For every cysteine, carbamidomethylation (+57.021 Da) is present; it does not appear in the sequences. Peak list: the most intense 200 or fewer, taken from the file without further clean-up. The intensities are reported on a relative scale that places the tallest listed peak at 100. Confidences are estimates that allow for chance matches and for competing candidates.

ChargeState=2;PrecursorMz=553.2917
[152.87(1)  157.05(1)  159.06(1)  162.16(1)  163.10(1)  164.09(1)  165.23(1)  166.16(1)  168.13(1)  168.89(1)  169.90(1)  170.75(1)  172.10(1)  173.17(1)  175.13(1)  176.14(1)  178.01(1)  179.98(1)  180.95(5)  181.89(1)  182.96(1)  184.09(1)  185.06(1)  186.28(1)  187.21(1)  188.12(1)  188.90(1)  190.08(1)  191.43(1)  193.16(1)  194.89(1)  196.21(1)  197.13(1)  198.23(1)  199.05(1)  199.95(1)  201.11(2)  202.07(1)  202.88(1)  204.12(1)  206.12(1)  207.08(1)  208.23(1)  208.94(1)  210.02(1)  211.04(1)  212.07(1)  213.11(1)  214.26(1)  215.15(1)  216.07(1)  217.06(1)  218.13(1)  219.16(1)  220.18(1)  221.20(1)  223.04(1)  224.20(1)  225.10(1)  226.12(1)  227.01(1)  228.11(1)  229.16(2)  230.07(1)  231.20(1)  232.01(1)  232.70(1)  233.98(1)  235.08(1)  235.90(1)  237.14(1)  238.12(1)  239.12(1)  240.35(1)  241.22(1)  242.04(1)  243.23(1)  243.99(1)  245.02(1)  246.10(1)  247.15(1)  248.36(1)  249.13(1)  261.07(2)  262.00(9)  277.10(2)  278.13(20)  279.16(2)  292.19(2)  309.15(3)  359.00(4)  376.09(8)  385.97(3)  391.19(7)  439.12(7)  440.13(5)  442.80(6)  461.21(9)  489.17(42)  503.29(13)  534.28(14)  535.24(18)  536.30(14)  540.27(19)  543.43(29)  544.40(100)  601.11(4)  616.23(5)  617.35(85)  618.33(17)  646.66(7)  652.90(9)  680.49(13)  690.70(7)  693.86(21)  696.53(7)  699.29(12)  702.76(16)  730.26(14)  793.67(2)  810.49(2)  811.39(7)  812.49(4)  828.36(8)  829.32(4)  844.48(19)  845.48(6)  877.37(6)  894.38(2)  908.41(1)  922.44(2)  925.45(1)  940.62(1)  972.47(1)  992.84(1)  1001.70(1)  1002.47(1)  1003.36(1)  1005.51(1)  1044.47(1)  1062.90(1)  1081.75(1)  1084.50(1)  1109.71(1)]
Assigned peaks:
* 262.00 = b(2)+
* 278.13 = y(2)+
* 309.15 = y(5)++
* 359.00 = b(3)-NH3+
* 376.09 = b(3)+
* 391.19 = y(3)+
* 461.21 = a(4)+
* 489.17 = b(4)+
* 503.29 = y(4)-NH3+
* 544.40 = parent-H2O++
* 617.35 = y(5)+
* 618.33 = y(5)+ 13C
* 810.49 = b(7)-H2O+
* 811.39 = b(7)-NH3+
* 812.49 = b(7)-NH3+ 13C
* 828.36 = b(7)+
* 829.32 = b(7)+ 13C
* 844.48 = y(7)+
* 845.48 = y(7)+ 13C
Putative IDs: {"NM(ox)NLPEIPR(+6)": "very high"}
PTMs: oxidation on M2 and a heavy SILAC label on R9
Mass error: -0.4 ppm
Explained intensity: 55%
Order taken from the database: N1-M2, P5-E6, P8-R9

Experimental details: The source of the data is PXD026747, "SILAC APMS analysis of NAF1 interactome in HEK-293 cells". Species: Homo sapiens. Cleaved with trypsin. Instrument for these spectra: LTQ Orbitrap Elite. The fragment scans are low resolution (about ±0.5 m/z).